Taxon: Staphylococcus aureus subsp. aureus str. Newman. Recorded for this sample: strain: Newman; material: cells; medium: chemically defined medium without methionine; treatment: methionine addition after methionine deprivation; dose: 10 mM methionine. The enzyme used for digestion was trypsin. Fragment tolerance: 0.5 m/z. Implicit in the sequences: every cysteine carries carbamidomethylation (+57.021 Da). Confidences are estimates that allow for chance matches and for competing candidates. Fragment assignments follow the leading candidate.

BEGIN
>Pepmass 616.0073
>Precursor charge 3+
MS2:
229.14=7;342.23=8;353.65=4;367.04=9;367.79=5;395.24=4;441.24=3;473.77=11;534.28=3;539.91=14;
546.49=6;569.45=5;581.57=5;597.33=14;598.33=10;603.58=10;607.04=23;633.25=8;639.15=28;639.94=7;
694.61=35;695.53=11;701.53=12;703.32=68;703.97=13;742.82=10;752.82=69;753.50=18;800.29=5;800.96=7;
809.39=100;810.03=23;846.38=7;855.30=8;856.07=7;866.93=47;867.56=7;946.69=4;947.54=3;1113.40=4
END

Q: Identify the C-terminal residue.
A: K = lysine.

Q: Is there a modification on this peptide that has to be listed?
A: Yes. The peptide carries the following: a heavy SILAC label on K11 and a heavy SILAC label on K15.

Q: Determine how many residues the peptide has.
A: 15 amino acid residues.

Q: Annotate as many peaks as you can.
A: {"b2": 229.14, "b3": 342.23, "b4": 441.24, "y9++": 546.49, "b5": 569.45, "y10++": 639.15, "y11-H2O++": 694.61, "y11++": 703.32, "y12++": 752.82, "y13++": 809.39, "b14++": 846.38, "y14++": 866.93, "b9": 1113.40}

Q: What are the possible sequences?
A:
1. IDIVQWNEDPK(+8.01)VFVK(+8.01), probability 0.99

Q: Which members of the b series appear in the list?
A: b2, b3, b4, b5, b9 and b14.